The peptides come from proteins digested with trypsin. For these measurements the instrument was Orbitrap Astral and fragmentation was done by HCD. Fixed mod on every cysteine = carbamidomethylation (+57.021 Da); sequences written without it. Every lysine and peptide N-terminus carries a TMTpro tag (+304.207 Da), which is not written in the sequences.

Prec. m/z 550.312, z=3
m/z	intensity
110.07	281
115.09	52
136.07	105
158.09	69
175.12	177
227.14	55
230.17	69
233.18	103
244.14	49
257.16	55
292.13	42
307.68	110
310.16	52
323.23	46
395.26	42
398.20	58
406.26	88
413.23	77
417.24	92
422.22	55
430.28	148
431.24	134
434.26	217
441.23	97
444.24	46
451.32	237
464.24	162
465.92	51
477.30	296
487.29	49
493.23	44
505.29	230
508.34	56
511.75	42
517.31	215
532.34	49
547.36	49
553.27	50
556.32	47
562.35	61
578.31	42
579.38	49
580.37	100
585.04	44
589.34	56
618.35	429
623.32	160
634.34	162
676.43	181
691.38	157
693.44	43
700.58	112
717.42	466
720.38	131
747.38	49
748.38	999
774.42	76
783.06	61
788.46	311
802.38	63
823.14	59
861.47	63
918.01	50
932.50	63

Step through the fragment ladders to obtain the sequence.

Given a precursor m/z of 550.312 and a charge of 3+, the neutral mass equals 1647.914 Da.

The y ladder begins at 19.018 (water plus a proton) and is read from the C-terminus:
y1 175.12: +156.10 = R
y 430.28: +255.16 = perhaps R + V (order unknown)
y 517.31: +87.03 = S
y 618.35: +101.04 = T
y 717.42: +99.07 = V
y 788.46: +71.04 = A
Intact peptide (MH+) less the final y ion: 860.46 = a gap, left open

b fragments, read from the N-terminus, starting with one proton (1.007):
b1 434.26: +433.25 = E with the terminal +304.21
b2 505.29: +71.03 = A
b3 634.34: +129.05 = E
b4 748.38: +114.04 = N
b5 861.47: +113.09 = L/I
b6 932.50: +71.03 = A

Putting the steps together: EAENLAVTS[255.16 Da]R. This is not a full sequence. Leu and Ile weigh the same, so both are written L.

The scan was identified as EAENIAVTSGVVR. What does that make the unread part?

255.16 Da is GVV, whose residues add up to 255.158.
The peptide's calculated mass is 1647.912 Da.

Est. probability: 99%
Peaks accounted for: 158.09 y1-NH3, 175.12 y1, 257.16 y2-NH3, 406.26 a1, 430.28 y4, 434.26 b1, 477.30 a2, 487.29 b2-H2O, 505.29 b2, 517.31 y5, 618.35 y6, 634.34 b3, 717.42 y7, 720.38 a4, 748.38 b4, 788.46 y8, 861.47 b5, 932.50 b6